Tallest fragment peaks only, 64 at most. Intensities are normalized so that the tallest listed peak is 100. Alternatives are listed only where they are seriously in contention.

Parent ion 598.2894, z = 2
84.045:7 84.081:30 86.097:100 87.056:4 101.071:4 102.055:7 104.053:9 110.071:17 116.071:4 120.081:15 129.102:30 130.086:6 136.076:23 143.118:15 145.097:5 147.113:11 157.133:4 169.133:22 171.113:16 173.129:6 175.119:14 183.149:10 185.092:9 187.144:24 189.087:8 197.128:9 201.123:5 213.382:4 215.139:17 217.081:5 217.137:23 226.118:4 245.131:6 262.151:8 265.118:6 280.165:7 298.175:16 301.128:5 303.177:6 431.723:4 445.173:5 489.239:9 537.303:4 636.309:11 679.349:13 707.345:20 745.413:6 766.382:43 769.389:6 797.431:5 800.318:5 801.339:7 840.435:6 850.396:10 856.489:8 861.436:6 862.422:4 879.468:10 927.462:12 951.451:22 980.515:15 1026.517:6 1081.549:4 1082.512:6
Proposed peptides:
1. IMTE(+14.02)AFGEQR [90%]
Modifications: methylation on E4
Mass error: -5.1 ppm
Explained intensity: 37%
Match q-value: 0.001
Stretches of unproven order: G7-E8
Annotated peaks: {"imm L/I": 86.097, "a2": 217.137, "y8": 951.451, "b6": 707.345, "imm F": 120.081, "y1": 175.119, "a6": 679.349, "y5": 636.309, "y7": 850.396, "b4": 489.239, "imm M": 104.053, "imm E-H2O": 84.045, "imm E": 102.055, "b2": 245.131, "y2": 303.177, "y9": 1082.512, "imm Q": 101.071}

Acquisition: Origin (species): Maribacter sp. MAR_2009_72. Sample conditions: strain: MAR_2009_72 (DSM 29384); material: cells; medium: HaHa_100V with 0.3 g/L casamino acids; treatment: galactose; dose: 2 g/L; time: harvest at OD600 0.25. For digestion, trypsin was used. Measured on Q Exactive HF (HCD).